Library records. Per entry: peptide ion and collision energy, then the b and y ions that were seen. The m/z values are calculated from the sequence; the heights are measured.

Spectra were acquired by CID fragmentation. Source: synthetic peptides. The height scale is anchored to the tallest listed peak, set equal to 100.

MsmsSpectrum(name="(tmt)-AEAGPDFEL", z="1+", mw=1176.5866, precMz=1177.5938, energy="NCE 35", x=np.array([770.388, 1046.499, 917.457, 430.250, 501.287, 558.308, 620.293, 677.314, 748.351, 877.394, 655.361]), intensity=np.array([100, 56, 19, 18, 15, 15, 2, 2, 2, 2, 1]), ann=["b6", "b8", "b7", "b2", "b3", "b4", "y5", "y6", "y7", "y8", "b5"])

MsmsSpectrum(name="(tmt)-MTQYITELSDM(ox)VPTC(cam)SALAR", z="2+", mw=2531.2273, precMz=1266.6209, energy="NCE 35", x=np.array([875.440, 1411.698, 1121.544, 1209.639, 1096.555, 1236.571, 1657.802, 866.464, 1666.777, 753.380, 1323.603, 1436.687, 590.317, 967.512, 974.509, 1296.671, 1558.733, 1779.862, 1565.730, 1942.925]), intensity=np.array([100, 83, 50, 50, 42, 42, 42, 33, 33, 25, 25, 25, 17, 17, 17, 17, 17, 17, 8, 8]), ann=["y8", "b10", "y10", "b8", "b7", "y11", "b12", "b5", "y15", "b4", "y12", "y13", "b3", "b6", "y9", "b9", "b11", "y16", "y14", "y17"])

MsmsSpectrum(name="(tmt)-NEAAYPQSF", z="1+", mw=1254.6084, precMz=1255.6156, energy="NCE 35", x=np.array([778.393, 615.330, 544.293, 473.256, 1003.505, 1090.537, 875.446, 478.230, 641.293]), intensity=np.array([100, 49, 24, 15, 11, 9, 2, 1, 1]), ann=["b5", "b4", "b3", "b2", "b7", "b8", "b6", "y4", "y5"])

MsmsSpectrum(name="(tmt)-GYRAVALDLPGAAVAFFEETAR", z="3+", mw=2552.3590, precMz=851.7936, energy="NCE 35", x=np.array([538.309, 970.463, 792.459, 594.851, 742.925, 827.978, 1188.694, 899.426, 1365.680, 1478.764, 1069.531, 707.406, 1075.610, 1190.131, 683.344, 1140.568, 752.357, 671.888, 643.377, 1039.567, 376.682, 901.512, 1268.627, 605.289, 1104.089, 476.246, 739.886, 797.399, 1211.605, 424.253, 480.795, 606.356, 677.393, 776.462, 960.583, 975.046, 1052.563, 347.204, 388.734, 450.255, 570.788, 634.817, 938.994, 1154.612, 1413.805, 1484.842]), intensity=np.array([100, 30, 29, 27, 27, 27, 21, 19, 17, 17, 15, 14, 14, 14, 13, 12, 11, 10, 8, 8, 7, 7, 6, 5, 4, 3, 3, 3, 3, 2, 2, 2, 2, 2, 2, 2, 2, 1, 1, 1, 1, 1, 1, 1, 1, 1]), ann=["b8 2+", "y8", "b14 2+", "b9 2+", "b13 2+", "b15 2+", "b9", "y7", "y13", "y14", "y9", "b12 2+", "b8", "b21 2+", "y13 2+", "y10", "y6", "b11 2+", "b10 2+", "b18 2+", "y6 2+", "b16 2+", "y12", "y5", "b19 2+", "y4", "y14 2+", "y15 2+", "y11", "b6 2+", "b7 2+", "b3", "b4", "b5", "b7", "b17 2+", "y20 2+", "y3", "b5 2+", "b2", "y10 2+", "y12 2+", "y18 2+", "b20 2+", "b12", "b13"])

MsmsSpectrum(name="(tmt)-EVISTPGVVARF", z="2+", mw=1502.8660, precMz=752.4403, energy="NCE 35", x=np.array([933.515, 1046.599, 458.281, 359.213, 571.365, 1145.668, 669.901, 745.436, 658.397, 1012.588, 759.445, 846.483, 913.519, 1111.656, 492.293, 1182.693, 648.383, 393.224, 591.361, 322.187, 324.695, 523.803]), intensity=np.array([100, 98, 83, 79, 73, 70, 65, 49, 42, 38, 33, 29, 24, 21, 9, 9, 8, 5, 3, 2, 2, 2]), ann=["y9", "y10", "b2", "b1", "b3", "y11", "b11 2+", "y7", "b4", "b8", "b5", "y8", "b7", "b9", "y4", "b10", "y6", "y3", "y5", "y2", "y6 2+", "y10 2+"])

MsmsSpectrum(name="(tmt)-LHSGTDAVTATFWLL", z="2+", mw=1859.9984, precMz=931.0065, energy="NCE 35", x=np.array([865.459, 808.917, 642.343, 851.466, 715.878, 1010.547, 1182.632, 1283.679, 591.819, 750.419, 840.441, 1430.748, 759.883, 911.478, 1111.594, 456.243, 505.777, 578.334, 725.414, 431.265, 567.345, 624.367, 679.381, 480.313, 556.301, 950.535, 1136.599, 1518.759]), intensity=np.array([100, 90, 16, 14, 12, 11, 8, 8, 6, 6, 6, 5, 4, 4, 4, 3, 3, 3, 3, 2, 2, 2, 2, 1, 1, 1, 1, 1]), ann=["b14 2+", "b13 2+", "b11 2+", "y7", "b12 2+", "b8", "b10", "b11", "b10 2+", "y6", "b6", "b12", "y14 2+", "b7", "b9", "b7 2+", "b8 2+", "y4", "b5", "y3", "b3", "b4", "y5", "b2", "b9 2+", "y8", "y10", "y14"])

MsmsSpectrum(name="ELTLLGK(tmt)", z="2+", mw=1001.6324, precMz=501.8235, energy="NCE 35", x=np.array([433.297, 570.350, 546.381, 457.266, 376.276, 380.760, 659.465, 627.371, 344.182, 243.134, 760.513, 437.302]), intensity=np.array([100, 46, 29, 12, 10, 6, 6, 5, 4, 3, 3, 1]), ann=["y2", "b5", "y3", "b4", "y1", "y5 2+", "y4", "b6", "b3", "b2", "y5", "y6 2+"])

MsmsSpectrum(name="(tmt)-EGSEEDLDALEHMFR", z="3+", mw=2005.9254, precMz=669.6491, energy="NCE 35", x=np.array([876.378, 719.329, 590.287, 832.413, 452.229, 453.228, 566.284, 1104.489, 632.309, 1018.477, 903.451, 761.352, 1175.526, 843.380, 777.860, 322.187, 916.914, 295.647, 416.234, 509.742, 359.213, 989.462, 503.266, 623.798, 1417.653, 360.168, 688.319, 1131.562, 1288.611, 796.357, 824.867, 227.118, 752.840, 1246.589]), intensity=np.array([100, 81, 71, 47, 46, 41, 37, 36, 34, 32, 29, 27, 26, 24, 22, 19, 19, 18, 14, 14, 13, 13, 11, 11, 11, 6, 5, 4, 4, 3, 3, 2, 2, 2]), ann=["b6", "y5", "y4", "y6", "y7 2+", "y3", "y9 2+", "b8", "b4", "y8", "y7", "b5", "b9", "b13 2+", "b12 2+", "y2", "b14 2+", "y4 2+", "b2", "y8 2+", "b1", "b7", "b3", "y10 2+", "b11", "y5 2+", "y11 2+", "y9", "b10", "y13 2+", "y14 2+", "y3 2+", "y12 2+", "y10"])